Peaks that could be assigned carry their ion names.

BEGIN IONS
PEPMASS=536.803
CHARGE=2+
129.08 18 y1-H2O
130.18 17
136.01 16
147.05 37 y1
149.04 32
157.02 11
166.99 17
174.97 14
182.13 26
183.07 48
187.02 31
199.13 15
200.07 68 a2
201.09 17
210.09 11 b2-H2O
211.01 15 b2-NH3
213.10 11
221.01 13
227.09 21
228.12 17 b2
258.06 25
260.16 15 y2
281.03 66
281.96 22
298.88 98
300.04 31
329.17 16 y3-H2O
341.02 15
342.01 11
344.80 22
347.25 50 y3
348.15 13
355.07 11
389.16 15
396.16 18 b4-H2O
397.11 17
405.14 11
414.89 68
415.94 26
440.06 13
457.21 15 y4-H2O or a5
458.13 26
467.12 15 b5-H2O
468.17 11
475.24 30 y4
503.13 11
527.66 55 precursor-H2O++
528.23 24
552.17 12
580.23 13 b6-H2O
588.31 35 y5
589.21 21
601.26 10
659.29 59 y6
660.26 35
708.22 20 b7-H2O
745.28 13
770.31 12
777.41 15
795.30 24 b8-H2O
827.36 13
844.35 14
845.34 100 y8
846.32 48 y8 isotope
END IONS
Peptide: QVGEALQSLK [0.99]
Molecular formula: C46H81N13O16
Monoisotopic mass: 1071.5924 Da
Matched intensity: 41%
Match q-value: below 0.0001
Precursor neutral mass: 1071.591 Da

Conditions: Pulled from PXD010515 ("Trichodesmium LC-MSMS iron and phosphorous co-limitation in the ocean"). Sample organism: Trichodesmium erythraeum IMS101. Experimental condition: strain: IMS101. The digest was prepared with trypsin. These spectra were measured on Orbitrap Fusion. Expect fragment mass errors of up to 0.5 m/z.